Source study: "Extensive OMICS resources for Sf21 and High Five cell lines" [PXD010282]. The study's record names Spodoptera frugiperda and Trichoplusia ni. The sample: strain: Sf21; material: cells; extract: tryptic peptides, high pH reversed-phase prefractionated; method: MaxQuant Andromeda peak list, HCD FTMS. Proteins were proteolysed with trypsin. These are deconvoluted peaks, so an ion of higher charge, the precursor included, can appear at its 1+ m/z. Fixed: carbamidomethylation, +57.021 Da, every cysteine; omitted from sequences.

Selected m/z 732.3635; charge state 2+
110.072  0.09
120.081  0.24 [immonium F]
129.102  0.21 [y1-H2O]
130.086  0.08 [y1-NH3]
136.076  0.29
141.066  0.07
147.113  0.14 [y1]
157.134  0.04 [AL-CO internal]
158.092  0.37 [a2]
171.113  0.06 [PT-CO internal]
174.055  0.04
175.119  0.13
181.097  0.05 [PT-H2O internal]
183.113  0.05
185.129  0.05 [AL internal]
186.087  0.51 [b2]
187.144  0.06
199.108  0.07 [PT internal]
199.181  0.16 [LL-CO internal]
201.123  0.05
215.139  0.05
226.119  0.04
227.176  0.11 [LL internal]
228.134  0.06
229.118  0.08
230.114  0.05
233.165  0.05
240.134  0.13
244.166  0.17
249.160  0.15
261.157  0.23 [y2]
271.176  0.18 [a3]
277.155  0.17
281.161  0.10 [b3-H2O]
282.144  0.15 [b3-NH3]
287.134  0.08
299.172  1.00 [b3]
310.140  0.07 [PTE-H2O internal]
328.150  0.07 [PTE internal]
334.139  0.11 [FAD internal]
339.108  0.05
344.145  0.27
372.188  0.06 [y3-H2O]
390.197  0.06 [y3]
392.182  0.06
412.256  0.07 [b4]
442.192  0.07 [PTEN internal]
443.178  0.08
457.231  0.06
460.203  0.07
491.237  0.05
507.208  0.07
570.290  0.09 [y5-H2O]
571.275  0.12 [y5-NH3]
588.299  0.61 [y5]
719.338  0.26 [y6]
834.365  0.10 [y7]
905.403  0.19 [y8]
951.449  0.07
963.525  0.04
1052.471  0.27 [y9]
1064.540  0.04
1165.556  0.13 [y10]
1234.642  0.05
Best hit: NALLFADMPTENK, 99%
Formula: C64H102N16O21S
Theoretical neutral mass: 1462.7126 Da
Precursor mass error: -0.1 ppm
Backbone bonds with an ion: 10 of 12
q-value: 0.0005
Neutral mass: 1462.712 Da
Order not shown by the fragments: N1-A2, P9-T10